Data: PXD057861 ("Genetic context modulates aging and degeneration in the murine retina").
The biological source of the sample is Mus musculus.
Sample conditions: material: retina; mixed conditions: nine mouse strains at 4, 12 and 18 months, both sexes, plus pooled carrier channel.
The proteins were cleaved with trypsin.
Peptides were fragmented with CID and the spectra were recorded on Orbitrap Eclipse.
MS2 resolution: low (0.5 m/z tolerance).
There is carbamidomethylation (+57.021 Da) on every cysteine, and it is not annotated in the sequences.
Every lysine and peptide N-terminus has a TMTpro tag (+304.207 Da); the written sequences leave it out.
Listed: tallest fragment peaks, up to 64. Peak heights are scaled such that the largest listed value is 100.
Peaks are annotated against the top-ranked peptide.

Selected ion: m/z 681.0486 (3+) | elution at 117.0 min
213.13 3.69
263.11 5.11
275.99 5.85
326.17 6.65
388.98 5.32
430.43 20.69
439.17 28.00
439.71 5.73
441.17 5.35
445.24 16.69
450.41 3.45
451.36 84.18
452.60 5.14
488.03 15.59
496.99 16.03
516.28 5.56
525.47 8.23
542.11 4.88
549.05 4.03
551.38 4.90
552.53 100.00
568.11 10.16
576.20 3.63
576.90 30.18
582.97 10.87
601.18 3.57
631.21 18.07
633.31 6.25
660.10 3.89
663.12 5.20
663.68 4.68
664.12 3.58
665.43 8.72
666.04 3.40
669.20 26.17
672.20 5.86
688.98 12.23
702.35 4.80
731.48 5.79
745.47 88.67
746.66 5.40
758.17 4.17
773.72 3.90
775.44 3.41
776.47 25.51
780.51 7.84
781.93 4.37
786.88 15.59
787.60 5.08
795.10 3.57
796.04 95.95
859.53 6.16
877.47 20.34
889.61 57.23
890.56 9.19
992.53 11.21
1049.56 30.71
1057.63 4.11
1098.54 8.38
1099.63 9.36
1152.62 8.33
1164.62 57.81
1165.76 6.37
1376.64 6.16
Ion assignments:
326.17,y3²⁺
439.17,b6²⁺
451.36,y1
488.03,b7-H2O²⁺ or y6-H2O²⁺
496.99,b7²⁺ or y6²⁺
525.47,y7²⁺ or b8²⁺
576.20,b3-H2O
582.97,y8²⁺
633.31,y3-H2O
665.43,b4
688.98,y10²⁺
786.88,b13-H2O²⁺
796.04,b13²⁺
859.53,b6-H2O
877.47,b6
992.53,b7 or y6
1049.56,y7 or b8
1164.62,y8
1165.76,y8 isotope
Sequences that fit:
  DSSAVLDGILDEAK (55%)